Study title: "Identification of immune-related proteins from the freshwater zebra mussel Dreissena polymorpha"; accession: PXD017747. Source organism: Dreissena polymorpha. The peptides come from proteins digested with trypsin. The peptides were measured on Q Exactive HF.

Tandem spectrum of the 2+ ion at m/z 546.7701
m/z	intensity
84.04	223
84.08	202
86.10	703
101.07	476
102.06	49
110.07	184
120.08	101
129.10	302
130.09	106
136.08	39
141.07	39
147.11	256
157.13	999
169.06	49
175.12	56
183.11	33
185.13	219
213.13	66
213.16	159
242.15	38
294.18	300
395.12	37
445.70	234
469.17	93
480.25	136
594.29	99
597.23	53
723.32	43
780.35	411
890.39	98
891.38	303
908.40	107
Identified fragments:
* 147.11 = y1 +K
* 294.18 = y2 +F
* 480.25 = y4 +GE
* 594.29 = y5 +N
* 723.32 = y6 +E
* 780.35 = y7 +G
* 908.40 = y8 +Q
* 185.13 = b2 +AL
* 129.10 = y1-H2O
* 130.09 = y1-NH3
* 890.39 = y8-H2O
* 891.38 = y8-NH3
* 445.70 = y8-H2O++
* 157.13 = a2
* 242.15 = int(LQ)
* 84.04 = immonium E-H2O
* 84.08 = immonium K-NH3
* 86.10 = immonium L/I
* 101.07 = immonium Q
* 102.06 = immonium E
* 120.08 = immonium F
Peptide call: ALQGENGEFK
Assignment confidence: very high, 99%
Mods: none
Theoretical neutral mass: 1091.5247 Da
Matched intensity: 87%
Cleavages seen: 7 of 9
From protein: Maltase (DPMN_083432, A0A9D3Y8W0)
Residues: 1536-1545
Measured neutral mass: 1091.526 Da
Residues the ladder does not order: A1-L2, G7-E8